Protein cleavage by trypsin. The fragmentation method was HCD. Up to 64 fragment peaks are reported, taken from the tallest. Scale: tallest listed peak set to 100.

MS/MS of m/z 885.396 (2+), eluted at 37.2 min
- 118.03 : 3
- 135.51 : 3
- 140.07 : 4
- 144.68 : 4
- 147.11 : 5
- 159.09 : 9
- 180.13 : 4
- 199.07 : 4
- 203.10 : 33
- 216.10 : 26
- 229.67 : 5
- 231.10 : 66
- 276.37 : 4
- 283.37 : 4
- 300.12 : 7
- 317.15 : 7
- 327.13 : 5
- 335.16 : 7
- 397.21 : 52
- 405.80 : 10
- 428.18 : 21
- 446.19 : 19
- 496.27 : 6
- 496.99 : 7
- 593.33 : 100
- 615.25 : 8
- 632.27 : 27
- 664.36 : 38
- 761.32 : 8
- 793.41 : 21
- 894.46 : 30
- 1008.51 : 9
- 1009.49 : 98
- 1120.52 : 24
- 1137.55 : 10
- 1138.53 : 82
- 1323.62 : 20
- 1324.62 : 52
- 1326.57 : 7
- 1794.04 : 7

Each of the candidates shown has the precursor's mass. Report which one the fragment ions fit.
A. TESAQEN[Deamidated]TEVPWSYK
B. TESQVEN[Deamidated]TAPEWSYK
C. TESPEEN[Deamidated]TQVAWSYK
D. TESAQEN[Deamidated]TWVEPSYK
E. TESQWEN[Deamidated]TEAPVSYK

Best fit: E
Matched ions (b and y): 4 for A, 5 for B, 3 for C, 4 for D and 13 for E.

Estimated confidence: high
Annotated peaks: 147.11 = y(1), 159.09 = imm W, 203.10 = a(2), 216.10 = internal SQ, 231.10 = b(2), 300.12 = b(3)-H2O, 397.21 = y(3), 428.18 = b(4)-H2O, 446.19 = b(4), 593.33 = y(5), 615.25 = b(5)-NH3, 632.27 = b(5), 664.36 = y(6), 761.32 = b(6), 793.41 = y(7), 894.46 = y(8), 1009.49 = y(9), 1120.52 = y(10)-H2O, 1138.53 = y(10), 1324.62 = y(11)